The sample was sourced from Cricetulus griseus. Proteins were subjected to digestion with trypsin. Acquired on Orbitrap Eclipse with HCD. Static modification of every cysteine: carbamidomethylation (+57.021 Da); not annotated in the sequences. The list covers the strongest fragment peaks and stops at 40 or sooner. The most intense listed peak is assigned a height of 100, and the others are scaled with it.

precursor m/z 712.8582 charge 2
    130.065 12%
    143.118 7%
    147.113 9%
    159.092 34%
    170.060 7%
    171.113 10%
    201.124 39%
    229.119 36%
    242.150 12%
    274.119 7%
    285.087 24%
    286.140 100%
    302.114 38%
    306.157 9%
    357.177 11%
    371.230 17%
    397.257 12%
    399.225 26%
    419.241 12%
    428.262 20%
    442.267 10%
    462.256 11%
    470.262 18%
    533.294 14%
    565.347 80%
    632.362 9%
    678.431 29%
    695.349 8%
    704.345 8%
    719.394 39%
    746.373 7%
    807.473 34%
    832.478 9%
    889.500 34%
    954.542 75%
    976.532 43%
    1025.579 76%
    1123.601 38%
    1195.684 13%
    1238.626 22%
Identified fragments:
ion	m/z
y1 +K	147.113
y4 +SVE	462.256
y5 +A	533.294
y6 +V	632.362
y7 +S	719.394
y8 +I	832.478
y9 +G	889.500
y10 +S	976.532
y11 +F	1123.601
y12 +D	1238.626
b2 +WD	302.114
a2	274.119
p-NH3++	704.345
internal ISVA	371.230
immonium W	159.092
Call: WDFSGISVASVEK, almost certain, 99%
Modified residues: none
Calculated mass: 1423.6983 Da
Bonds covered: 10 of 12
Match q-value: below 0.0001
Residues whose order the peaks leave open: S10-E12
Likely interfering peptide: DLGLAFEIPAHIK, 2+, precursor 712.40. Ions: b2 229.119, b3 286.140, y3 397.257, b4 399.225, b5 470.262, y5 565.347, y6 678.431, b7 746.373, y7 807.473, y8 954.542, y9 1025.579, y11 1195.684